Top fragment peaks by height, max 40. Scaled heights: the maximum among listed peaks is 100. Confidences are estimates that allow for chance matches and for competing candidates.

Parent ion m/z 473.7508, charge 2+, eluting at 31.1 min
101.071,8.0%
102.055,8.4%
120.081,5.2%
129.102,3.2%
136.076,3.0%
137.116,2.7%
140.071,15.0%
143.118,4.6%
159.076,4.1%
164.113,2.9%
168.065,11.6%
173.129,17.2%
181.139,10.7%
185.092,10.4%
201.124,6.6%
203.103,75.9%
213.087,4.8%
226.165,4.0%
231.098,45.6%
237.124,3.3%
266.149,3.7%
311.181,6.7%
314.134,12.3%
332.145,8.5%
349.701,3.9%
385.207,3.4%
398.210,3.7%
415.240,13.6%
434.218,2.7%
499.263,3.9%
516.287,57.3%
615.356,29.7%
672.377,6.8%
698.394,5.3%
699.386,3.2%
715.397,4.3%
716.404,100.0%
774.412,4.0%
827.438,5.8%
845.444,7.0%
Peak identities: y1 +R[+6.0201] = 181.139, y3 +SF = 415.240, y4 +T = 516.287, y5 +V = 615.356, y6 +T = 716.404, y7 +E = 845.444, b2 +TE = 231.098, b3 +T = 332.145, y1-NH3 = 164.113, y2-NH3 = 311.181, y3-NH3 = 398.210, y4-NH3 = 499.263, y6-H2O = 698.394, y6-H2O^2 = 349.701, y7-H2O = 827.438, b2-H2O = 213.087, b3-H2O = 314.134, a2 = 203.103, int TV-CO = 173.129, int TV = 201.124, imm. E = 102.055, imm. F = 120.081
Possible peptides: {"TETVTSFR[+6.0201]": "99%"}
Mods: a heavy SILAC label on R8 | Formula: C34[13C]6H65N11O15 | Monoisotopic mass: 945.4863 Da | Mass error: +0.8 ppm | Matched intensity: 82% | From protein: DNA-dependent protein kinase catalytic subunit (PRKDC, P78527) | Residues: 3865-3872

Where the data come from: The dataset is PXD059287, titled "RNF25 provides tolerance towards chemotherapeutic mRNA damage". The sample was taken from Homo sapiens. Sample conditions: strain: HAP1; material: cells; dose: 5 µM; time: 4 hours; extract: diGly (ubiquitin remnant) peptide enrichment. Digested with trypsin. Instrument: Q Exactive Plus, HCD.